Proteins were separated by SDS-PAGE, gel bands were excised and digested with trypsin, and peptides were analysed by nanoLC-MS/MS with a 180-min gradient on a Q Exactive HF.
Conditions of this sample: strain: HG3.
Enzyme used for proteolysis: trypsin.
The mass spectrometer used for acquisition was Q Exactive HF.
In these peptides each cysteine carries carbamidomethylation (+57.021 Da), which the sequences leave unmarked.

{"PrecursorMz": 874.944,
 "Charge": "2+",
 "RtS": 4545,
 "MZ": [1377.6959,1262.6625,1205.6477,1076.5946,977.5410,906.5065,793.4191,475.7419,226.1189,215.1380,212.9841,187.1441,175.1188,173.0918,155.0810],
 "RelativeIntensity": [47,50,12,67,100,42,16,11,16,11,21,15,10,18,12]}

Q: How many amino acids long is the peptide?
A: Its length is 17 residues.

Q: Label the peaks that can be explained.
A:
mz,ion
175.1188,y1
793.4191,y7
906.5065,y8
977.5410,y9
1205.6477,y11
1262.6625,y12
1377.6959,y13
173.0918,b2
155.0810,b2-H2O
226.1189,b3-H2O

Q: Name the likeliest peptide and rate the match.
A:
1. ATAQDGEVALEYAALAR, probability 0.99

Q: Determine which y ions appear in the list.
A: y1, y7, y8, y9, y11, y12 and y13.